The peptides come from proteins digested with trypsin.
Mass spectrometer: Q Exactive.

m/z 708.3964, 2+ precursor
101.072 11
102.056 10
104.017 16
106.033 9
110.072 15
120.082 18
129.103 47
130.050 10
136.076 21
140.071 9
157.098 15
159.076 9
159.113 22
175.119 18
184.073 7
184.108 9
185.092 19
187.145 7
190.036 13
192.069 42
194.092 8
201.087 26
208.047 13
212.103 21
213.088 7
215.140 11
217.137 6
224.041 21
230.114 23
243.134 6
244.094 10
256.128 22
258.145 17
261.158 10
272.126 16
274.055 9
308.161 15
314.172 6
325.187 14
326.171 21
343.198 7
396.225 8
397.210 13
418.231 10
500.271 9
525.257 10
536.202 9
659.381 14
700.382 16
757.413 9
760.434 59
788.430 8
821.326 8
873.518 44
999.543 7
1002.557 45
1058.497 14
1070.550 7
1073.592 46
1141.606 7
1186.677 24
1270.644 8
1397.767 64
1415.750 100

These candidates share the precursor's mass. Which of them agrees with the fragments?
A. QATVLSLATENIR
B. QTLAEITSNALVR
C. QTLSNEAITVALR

B.

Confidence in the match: 0.99
Marked peaks:
175.119  y1
659.381  y6
760.434  y7
873.518  y8
1002.557  y9
1073.592  y10
1186.677  y11
230.114  b2
343.198  b3
757.413  b7
212.103  b2-H2O
213.088  b2-NH3
325.187  b3-H2O
326.171  b3-NH3
396.225  b4-H2O
397.210  b4-NH3
101.072  a1
314.172  internal-LAE
102.056  immonium E